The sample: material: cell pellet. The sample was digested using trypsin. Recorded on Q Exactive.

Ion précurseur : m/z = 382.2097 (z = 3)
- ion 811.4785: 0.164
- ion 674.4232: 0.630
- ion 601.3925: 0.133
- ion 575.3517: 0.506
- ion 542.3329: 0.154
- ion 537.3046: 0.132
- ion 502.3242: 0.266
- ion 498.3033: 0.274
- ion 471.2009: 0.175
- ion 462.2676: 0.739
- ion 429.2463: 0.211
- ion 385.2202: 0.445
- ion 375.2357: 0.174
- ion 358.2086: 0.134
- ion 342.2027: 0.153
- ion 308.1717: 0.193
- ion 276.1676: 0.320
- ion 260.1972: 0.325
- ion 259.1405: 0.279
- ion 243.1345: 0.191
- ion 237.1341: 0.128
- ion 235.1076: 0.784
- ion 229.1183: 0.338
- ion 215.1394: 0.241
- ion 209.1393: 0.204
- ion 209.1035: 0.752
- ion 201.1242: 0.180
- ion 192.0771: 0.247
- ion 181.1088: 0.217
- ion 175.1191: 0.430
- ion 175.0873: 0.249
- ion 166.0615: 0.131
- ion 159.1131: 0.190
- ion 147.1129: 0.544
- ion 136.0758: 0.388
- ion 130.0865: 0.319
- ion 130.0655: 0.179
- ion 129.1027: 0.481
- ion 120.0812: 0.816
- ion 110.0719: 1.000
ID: DFAHVISVTR - confident
PTMs: none; Calculated mass: 1143.6037 Da; Explained intensity: 58%; Bond coverage: 7 of 9; Observed mass: 1143.607 Da; Order taken from the database: D1-A3
Annotated peaks:
110.0719: immonium H
120.0812: immonium F
235.1076: a2
209.1035: int AH
462.2676: y4
674.4232: y6
575.3517: y5
175.1191: y1
276.1676: y2
259.1405: y2-NH3
181.1088: int AH-CO
209.1393: int HV-CO
308.1717: int AHV
201.1242: int IS
471.2009: b4
375.2357: y3
811.4785: y7
358.2086: y3-NH3
237.1341: int HV